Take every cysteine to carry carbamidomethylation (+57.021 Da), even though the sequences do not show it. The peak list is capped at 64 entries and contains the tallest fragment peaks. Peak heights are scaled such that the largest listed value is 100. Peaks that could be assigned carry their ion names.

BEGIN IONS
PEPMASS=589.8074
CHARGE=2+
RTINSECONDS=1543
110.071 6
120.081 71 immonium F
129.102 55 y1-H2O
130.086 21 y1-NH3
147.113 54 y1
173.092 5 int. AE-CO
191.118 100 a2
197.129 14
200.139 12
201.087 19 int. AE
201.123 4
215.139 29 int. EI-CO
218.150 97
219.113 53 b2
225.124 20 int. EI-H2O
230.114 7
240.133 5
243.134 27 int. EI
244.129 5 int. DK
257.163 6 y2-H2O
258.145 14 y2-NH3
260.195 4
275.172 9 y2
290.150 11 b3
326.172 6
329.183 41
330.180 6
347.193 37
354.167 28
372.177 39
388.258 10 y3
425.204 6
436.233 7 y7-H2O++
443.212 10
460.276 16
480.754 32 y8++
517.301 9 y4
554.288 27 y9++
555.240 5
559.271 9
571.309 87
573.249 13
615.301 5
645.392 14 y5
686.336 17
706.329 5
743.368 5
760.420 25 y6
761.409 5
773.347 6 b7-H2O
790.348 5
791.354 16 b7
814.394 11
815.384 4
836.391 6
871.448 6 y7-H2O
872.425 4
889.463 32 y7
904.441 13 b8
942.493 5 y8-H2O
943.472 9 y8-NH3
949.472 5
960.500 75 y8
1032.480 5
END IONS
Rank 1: AFAEDKEIQK - firm, 99%
PTMs: none; Elemental formula: C52H83N13O18; Error: +2.0 ppm; Explained intensity: 60%; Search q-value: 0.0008; Source protein: Anterior gradient protein 2 homolog (agr2, Q5RZ65); Residues: 85-94; Organism: Danio rerio; Precursor neutral mass: 1177.600 Da

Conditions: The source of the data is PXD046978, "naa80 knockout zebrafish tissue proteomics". Sample from Danio rerio. Sample conditions: material: gut; genotype: wild type. Protease for the digest: trypsin. The measurements used Orbitrap Exploris 480 as the mass spectrometer and HCD for fragmentation.